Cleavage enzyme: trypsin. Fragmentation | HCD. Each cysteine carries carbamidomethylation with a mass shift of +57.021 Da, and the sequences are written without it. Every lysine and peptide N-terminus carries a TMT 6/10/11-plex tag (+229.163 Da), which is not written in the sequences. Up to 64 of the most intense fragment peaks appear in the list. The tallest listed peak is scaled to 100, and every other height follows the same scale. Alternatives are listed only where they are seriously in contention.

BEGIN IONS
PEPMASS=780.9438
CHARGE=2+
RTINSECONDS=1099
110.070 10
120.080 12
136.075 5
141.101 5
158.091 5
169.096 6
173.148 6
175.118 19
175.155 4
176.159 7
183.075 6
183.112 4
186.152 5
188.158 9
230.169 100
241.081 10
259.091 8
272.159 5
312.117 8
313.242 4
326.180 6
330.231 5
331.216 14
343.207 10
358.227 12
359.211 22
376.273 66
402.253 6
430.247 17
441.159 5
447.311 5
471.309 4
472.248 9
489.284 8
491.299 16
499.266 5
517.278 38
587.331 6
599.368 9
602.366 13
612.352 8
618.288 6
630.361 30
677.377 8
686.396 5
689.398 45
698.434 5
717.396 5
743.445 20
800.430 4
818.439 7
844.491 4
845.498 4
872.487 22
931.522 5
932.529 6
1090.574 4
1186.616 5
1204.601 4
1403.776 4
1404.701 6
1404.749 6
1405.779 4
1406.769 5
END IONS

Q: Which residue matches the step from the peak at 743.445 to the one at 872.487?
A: They sit 129.042 apart, and that matches glutamate (E) (residue mass 129.043).

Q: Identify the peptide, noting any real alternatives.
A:
1) EASLLEPTDK - 99%

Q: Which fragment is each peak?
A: cleaved tag = 230.169 | y1 = 376.273 | y4 = 689.398 | b3 = 517.278 | b4 = 630.361 | b1 = 359.211 | b6 = 872.487 | b5 = 743.445 | b2 = 430.247 | y2 = 491.299 | a1 = 331.216 | a4 = 602.366 | b4-H2O = 612.352 | a3 = 489.284 | y5 = 818.439 | a2 = 402.253 | y6 = 931.522 | b3-H2O = 499.266 | internal-ASL = 272.159 | y5-H2O = 800.430 | a6 = 844.491

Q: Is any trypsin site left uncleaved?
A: Zero.

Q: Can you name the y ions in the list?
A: y1, y2, y4, y5 and y6.

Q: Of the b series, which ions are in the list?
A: b1, b2, b3, b4, b5 and b6.

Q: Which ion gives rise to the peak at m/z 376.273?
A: For m/z 376.273, the assignment is y1: the last residue (K), charge 1+.